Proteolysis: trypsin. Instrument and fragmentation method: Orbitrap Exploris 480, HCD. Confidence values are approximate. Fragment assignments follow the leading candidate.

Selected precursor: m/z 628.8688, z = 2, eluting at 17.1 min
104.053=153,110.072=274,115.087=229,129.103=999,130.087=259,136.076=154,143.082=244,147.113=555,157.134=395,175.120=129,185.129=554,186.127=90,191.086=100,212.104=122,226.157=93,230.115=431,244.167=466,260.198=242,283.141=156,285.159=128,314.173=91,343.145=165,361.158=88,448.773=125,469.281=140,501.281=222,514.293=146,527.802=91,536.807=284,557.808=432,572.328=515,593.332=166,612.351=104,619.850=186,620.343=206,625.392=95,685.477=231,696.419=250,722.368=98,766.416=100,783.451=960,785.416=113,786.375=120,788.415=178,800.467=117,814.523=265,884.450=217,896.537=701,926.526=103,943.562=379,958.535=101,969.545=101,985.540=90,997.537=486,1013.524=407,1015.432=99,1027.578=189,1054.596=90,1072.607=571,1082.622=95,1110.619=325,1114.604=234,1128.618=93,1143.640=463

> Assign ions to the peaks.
{"129.103": "y1-H2O", "1072.607": "y9", "147.113": "y1", "185.129": "b2", "572.328": "y10(2+)", "997.537": "b9", "1143.640": "y10", "157.134": "a2", "943.562": "y8", "1110.619": "b10", "536.807": "y9(2+)", "814.523": "y7", "130.087": "y1-NH3", "260.198": "y2", "685.477": "y6", "884.450": "b8", "926.526": "y8-NH3", "969.545": "a9", "1082.622": "a10", "527.802": "y9-H2O(2+)", "314.173": "b3", "1054.596": "y9-H2O"}

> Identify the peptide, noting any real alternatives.
IAEEEGRVLLK - almost certain

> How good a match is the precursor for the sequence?
The calculated m/z is 628.8641, so the error is +7.5 ppm.